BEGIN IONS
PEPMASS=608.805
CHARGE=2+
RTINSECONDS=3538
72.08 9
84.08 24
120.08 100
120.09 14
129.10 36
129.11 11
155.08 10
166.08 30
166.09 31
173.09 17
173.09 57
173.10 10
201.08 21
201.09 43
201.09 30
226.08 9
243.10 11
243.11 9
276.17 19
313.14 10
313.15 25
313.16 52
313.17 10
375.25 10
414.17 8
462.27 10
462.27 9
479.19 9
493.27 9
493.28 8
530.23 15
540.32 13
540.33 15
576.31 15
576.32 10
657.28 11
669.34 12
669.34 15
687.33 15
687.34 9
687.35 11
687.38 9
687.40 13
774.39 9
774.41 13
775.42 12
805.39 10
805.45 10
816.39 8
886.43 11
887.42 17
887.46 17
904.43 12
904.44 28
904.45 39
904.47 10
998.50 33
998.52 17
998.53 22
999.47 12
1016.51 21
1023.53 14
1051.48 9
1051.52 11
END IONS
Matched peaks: 166.08 y1 | 313.16 y2 | 540.32 y4 | 687.38 y5 | 774.41 y6 | 1016.51 y8 | 201.09 b2 | 530.23 b5 | 805.39 b7 | 904.45 b8 | 1051.52 b9 | 998.52 y8-H2O | 999.47 y8-NH3 | 886.43 b8-H2O | 887.42 b8-NH3 | 173.09 a2 | 1023.53 a9 | 243.11 int. QN | 276.17 int. FK | 462.27 int. SFKV | 120.08 imm. F
Peptide: AEQNSFKVFF [high, 99%]
Molecular formula: C58H81N13O16
Monoisotopic mass: 1215.5924 Da
Cleavages seen: 7 of 9
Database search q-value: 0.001
From protein: 6-phosphofructo-2-kinase/fructose-2,6-bisphosphatase 2 (PFKFB2, O60825)
Residues: 144-153
Taxon: Homo sapiens
Neutral mass: 1215.595 Da

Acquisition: This sample is of Homo sapiens origin. Sample conditions: strain: LCL 721.220; material: B-lymphoblast cell line; genotype: HLA-B*44:05 W147A mutant with tapasin; extract: MHC class I immunoaffinity purified peptides, acid eluted; fraction: 1. No digest: the peptides were measured without adding a protease. Measured on TripleTOF 5600.